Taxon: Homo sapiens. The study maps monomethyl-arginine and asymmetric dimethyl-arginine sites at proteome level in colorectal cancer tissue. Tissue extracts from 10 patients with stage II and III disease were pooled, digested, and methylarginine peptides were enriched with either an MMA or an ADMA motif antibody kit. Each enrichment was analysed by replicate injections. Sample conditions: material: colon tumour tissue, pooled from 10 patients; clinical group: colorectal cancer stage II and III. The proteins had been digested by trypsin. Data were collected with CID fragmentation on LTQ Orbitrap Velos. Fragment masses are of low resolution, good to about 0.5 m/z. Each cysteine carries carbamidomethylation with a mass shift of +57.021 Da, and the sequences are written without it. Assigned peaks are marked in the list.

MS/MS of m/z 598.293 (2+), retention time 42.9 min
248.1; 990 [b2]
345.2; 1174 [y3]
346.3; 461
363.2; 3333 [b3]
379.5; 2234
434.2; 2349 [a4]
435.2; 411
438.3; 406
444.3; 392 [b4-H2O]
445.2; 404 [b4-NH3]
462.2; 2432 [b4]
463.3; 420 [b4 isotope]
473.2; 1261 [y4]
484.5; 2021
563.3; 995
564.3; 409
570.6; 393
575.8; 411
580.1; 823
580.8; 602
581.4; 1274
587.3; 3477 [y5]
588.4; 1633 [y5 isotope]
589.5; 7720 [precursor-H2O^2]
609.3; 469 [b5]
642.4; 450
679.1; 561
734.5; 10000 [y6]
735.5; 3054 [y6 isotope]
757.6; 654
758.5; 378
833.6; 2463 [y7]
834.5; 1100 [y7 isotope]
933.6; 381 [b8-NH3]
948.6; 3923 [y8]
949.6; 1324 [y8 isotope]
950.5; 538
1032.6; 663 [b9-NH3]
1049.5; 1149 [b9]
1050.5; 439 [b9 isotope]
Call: CSDVFNQVVK
Confidence: 0.99
Runners-up: n/a
Molecular formula: C51H82N14O17S
Explained intensity: 80%
Termini: one end was not made by the enzyme
Residues whose order the peaks leave open: C1-S2